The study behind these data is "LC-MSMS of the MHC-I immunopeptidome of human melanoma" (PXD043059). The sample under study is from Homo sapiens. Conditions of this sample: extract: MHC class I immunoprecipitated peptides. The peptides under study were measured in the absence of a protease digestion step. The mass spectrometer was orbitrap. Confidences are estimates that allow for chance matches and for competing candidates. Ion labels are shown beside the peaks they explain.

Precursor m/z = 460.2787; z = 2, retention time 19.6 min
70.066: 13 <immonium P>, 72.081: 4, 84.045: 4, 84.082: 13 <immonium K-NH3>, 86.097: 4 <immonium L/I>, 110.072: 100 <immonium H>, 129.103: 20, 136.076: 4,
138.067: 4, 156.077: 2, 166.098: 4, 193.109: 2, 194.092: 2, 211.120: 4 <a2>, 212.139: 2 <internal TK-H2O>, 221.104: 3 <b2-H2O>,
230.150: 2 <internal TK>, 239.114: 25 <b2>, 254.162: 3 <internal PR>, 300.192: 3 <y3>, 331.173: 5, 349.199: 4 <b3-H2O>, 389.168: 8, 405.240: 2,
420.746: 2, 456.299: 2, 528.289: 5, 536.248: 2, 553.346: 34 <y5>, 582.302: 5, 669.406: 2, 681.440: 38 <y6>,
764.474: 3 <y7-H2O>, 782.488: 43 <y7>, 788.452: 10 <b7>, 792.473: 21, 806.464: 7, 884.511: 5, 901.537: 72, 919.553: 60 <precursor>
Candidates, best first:
#1 HTKPRPAL (99%)
Chemical formula: C41H70N14O10
Explained intensity: 66%
Bond coverage: 5 of 7
Protein: Calcineurin-binding protein cabin-1 (CABIN1, Q9Y6J0)
Residues: 1963-1970
Neutral mass: 918.543 Da